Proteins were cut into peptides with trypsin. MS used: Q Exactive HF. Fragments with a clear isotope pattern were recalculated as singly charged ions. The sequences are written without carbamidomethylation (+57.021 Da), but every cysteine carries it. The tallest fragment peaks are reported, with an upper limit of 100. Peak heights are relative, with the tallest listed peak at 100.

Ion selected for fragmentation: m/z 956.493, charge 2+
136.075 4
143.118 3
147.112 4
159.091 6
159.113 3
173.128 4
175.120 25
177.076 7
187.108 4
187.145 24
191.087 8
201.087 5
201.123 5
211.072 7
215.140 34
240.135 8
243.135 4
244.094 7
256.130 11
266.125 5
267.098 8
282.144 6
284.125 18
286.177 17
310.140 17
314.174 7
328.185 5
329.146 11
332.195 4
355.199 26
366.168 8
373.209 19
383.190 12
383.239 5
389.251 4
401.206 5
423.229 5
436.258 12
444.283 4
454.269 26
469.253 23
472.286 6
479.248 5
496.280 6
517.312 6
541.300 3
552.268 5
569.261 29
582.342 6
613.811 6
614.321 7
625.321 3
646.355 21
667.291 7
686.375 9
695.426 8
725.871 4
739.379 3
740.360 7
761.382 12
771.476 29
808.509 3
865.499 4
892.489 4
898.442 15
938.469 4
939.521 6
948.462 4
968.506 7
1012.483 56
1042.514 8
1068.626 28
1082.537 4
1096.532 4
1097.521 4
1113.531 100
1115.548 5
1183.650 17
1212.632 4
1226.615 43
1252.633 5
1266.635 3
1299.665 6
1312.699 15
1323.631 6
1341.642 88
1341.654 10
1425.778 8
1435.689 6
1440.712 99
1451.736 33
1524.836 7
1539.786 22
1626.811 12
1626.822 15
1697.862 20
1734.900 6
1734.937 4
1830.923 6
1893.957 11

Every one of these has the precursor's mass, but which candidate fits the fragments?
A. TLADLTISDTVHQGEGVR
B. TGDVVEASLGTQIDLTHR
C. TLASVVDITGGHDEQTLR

Candidate C. In terms of matched b and y ions, the counts are 7 for A, 2 for B and 20 for C.

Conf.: 99%
Matched peaks: {"175.120": "y1", "389.251": "y3", "517.312": "y4", "646.355": "y5", "761.382": "y6", "898.442": "y7", "1012.483": "y9", "1113.531": "y10", "1226.615": "y11", "613.811": "y11^2+", "1341.642": "y12", "1440.712": "y13", "1539.786": "y14", "1626.811": "y15", "1697.862": "y16", "215.140": "b2", "286.177": "b3", "373.209": "b4", "686.375": "b7", "1266.635": "b13", "1323.631": "y12-H2O", "355.199": "b4-H2O", "454.269": "b5-H2O", "939.521": "b10-H2O", "187.145": "a2", "159.113": "internal-SV-CO", "187.108": "internal-SV", "314.174": "internal-VVD", "328.185": "internal-VDI", "401.206": "internal-SVVD"}